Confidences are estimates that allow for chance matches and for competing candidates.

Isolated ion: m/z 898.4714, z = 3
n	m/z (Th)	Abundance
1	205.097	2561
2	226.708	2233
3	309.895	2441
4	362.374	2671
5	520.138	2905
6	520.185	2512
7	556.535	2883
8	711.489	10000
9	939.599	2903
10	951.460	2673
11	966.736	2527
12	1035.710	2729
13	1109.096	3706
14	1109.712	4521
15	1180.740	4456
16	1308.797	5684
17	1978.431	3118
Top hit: GFNSATGEYVDMIQAGILDPLKVVR
Match confidence: probable
Modifications: none; Calculated monoisotopic mass: 2692.3894 Da; Source protein: Mitochondrial heat shock protein 60-like protein (CTHT_0006080, G0RYB3); Neutral mass: 2692.392 Da; Order not shown by the fragments: G1-F2, N3-A5, T6-I13, G16-I17, L18-D19, P20-R25
Fragment matches:
| m/z | ion |
|---|---|
| 711.49 | y6 |
| 939.60 | y8 +LD |
| 1109.71 | y10 +GI |
| 1180.74 | y11 +A |
| 1308.80 | y12 +Q |
| 1109.10 | y20(2+) |
| 205.10 | b2 +GF |

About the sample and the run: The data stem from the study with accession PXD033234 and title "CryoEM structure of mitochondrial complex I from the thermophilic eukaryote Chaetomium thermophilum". The sample originates from Thermochaetoides thermophila. Conditions of this sample: material: purified mitochondrial complex I. Digestion was done with trypsin. Note that the data were acquired on Orbitrap Fusion Lumos with HCD fragmentation.